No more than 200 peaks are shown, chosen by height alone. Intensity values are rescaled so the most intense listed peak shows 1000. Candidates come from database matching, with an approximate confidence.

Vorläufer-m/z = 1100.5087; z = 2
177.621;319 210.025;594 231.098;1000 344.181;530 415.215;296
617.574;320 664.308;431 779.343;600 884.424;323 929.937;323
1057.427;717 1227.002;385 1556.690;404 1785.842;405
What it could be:
1. TEIATQEEKIYDDYYYR (90%)
Monoisotopic mass: 2199.0008 Da; Explained intensity: 60%; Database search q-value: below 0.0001; From protein: Enoyl-CoA hydratase/isomerase domain-containing protein (LtaPh_3633800, A0A640KUU3); Species: Leishmania tarentolae; Measured neutral mass: 2199.003 Da; Order taken from the database: T1-E2, T5-Q6, E7-I10, Y11-D12, Y14-R17
Identified fragments: b2 231.098; b3 344.181; b4 415.215; y4 664.308; y5 779.343; y7 1057.427; y11 1556.690

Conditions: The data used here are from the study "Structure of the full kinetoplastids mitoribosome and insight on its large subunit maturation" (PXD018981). Organisms in this study: Leishmania tarentolae and Trypanosoma cruzi cruzi. Proteins were proteolysed with trypsin. The experiment used Q Exactive as its mass spectrometer.